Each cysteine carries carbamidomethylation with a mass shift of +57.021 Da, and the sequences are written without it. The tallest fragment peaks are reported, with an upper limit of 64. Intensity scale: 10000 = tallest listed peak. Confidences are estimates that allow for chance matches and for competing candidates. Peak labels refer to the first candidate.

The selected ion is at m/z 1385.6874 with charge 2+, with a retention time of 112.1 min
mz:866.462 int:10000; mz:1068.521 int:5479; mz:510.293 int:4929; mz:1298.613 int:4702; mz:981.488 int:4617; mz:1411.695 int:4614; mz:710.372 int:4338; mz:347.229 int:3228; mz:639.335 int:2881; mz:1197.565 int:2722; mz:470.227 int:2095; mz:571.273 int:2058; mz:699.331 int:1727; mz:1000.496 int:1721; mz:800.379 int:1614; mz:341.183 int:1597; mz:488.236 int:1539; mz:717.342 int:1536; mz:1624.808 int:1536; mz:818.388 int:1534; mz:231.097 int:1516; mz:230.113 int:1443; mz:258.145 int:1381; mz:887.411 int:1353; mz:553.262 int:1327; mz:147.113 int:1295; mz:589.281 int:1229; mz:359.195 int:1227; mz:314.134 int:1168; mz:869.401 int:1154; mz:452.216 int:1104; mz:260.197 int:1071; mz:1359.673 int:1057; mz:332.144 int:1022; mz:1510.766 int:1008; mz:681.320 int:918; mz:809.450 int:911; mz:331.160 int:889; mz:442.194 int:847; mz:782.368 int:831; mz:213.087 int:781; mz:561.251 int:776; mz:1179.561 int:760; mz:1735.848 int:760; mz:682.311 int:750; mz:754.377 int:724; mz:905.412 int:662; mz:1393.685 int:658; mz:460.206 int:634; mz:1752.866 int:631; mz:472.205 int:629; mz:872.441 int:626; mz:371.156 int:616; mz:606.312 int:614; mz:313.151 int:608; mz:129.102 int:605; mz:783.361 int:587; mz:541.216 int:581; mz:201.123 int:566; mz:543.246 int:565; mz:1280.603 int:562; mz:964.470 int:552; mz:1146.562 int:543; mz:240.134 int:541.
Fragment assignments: y1 +K 147.11 | y2 +I 260.20 | y3 +S 347.23 | y4 +Y 510.29 | y5 +E 639.34 | y6 +A 710.37 | y8 +GV 866.46 | y9 +N(deam) 981.49 | y10 +S 1068.52 | y11 +E 1197.57 | y12 +T 1298.61 | y13 +L 1411.70 | y14 +V 1510.77 | y15 +N 1624.81 | y16 +Q 1752.87 | b3 +TGV 258.15 | b4 +T 359.20 | b5 +E 488.24 | b6 +T 589.28 | b7 +Q 717.34 | b8 +T 818.39 | b9 +S 905.41 | b11 +LQ 1146.56 | b13 +NV 1359.67 | y1-H2O 129.10 | y9-NH3 964.47 | y11-H2O 1179.56 | y12-H2O 1280.60 | y13-H2O 1393.69 | y16-NH3 1735.85 | b3-H2O 240.13 | b4-H2O 341.18 | b5-H2O 470.23 | b6-H2O 571.27 | b7-H2O 699.33 | b8-H2O 800.38 | b9-H2O 887.41 | b10-H2O 1000.50 | internal-VT 201.12 | internal-TE-H2O 213.09 | internal-TQ 230.11 | internal-TE 231.10 | internal-TQT-H2O 313.15 | internal-TET-H2O 314.13 | internal-TQT 331.16 | internal-TET 332.14 | internal-TETQ 460.21
First choice: TGVTETQTSLQNVLTESN(deam)GVAEYSIK
Est. probability: 0.99
Modifications: deamidation on N18
Molecular formula: C117H192N30O47
Monoisotopic mass: 2769.3556 Da
Mass error: +1.7 ppm
Explained intensity: 87%
Bonds covered: 22 of 25
From protein: Hemolysin secretion protein (HCBAA847_2012, A0AAI8MNZ3)
Organism: Helicobacter cinaedi
Order not shown by the fragments: T1-V3, G19-V20

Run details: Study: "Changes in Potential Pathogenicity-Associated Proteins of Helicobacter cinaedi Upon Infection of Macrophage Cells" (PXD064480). Origin (species): Helicobacter cinaedi CCUG 18818 = ATCC BAA-847. Experimental condition: strain: ATCC BAA-847. Proteins were cut into peptides with trypsin. Run on Q Exactive HF.